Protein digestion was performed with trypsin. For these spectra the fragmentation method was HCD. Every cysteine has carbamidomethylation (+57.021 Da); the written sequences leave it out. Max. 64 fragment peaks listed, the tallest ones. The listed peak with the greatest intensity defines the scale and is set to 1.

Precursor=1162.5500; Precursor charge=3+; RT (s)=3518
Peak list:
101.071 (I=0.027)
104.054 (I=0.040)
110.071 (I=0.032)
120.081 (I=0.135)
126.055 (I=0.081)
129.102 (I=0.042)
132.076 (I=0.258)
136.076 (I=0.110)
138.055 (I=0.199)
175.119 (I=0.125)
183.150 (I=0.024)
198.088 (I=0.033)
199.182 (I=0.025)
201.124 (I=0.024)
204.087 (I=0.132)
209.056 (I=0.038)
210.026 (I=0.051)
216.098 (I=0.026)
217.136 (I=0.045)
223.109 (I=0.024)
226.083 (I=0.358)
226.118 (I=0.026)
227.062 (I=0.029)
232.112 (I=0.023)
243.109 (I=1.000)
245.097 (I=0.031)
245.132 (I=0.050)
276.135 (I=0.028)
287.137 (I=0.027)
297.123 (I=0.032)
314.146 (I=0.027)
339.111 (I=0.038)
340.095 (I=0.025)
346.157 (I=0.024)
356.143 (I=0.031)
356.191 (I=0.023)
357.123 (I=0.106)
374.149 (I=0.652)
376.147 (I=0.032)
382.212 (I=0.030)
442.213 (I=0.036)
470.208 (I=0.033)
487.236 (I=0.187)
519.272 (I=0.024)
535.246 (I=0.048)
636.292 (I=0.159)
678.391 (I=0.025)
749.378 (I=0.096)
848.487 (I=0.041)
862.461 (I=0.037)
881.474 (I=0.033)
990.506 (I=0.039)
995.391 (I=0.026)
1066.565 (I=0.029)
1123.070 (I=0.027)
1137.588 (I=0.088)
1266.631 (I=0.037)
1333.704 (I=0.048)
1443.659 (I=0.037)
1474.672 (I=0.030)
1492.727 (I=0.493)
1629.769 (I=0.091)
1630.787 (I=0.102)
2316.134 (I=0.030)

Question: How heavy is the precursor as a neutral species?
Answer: Evaluating 3 × (m/z − 1.00728) gives 3484.628 Da.

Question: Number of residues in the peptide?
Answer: Length: 29 residues.

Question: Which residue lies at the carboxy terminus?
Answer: Arginine [R].

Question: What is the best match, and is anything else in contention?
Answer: NQMILANTLFQCVCYHPEEFQIITSGTDR
Reliability: very high

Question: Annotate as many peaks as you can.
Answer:
- 243.109: b2
- 374.149: b3
- 1492.727: y13
- 226.083: b2-NH3
- 487.236: b4
- 636.292: y6
- 120.081: imm. F
- 175.119: y1
- 136.076: imm. Y
- 357.123: b3-NH3
- 749.378: y7
- 1137.588: y10
- 245.132: internal-MI
- 535.246: y5
- 217.136: internal-MI-CO
- 104.054: imm. M
- 862.461: y8
- 1266.631: y11
- 1443.659: y24++
- 470.208: b4-NH3
- 110.071: imm. H
- 356.143: b3-H2O
- 276.135: internal-FQ
- 101.071: imm. Q
- 287.137: internal-ANT
- 216.098: y4-NH3++
- 346.157: a3

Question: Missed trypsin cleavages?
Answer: Count: 0.

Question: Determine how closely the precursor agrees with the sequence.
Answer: The error is +1.9 ppm, given a calculated m/z of 1162.5477.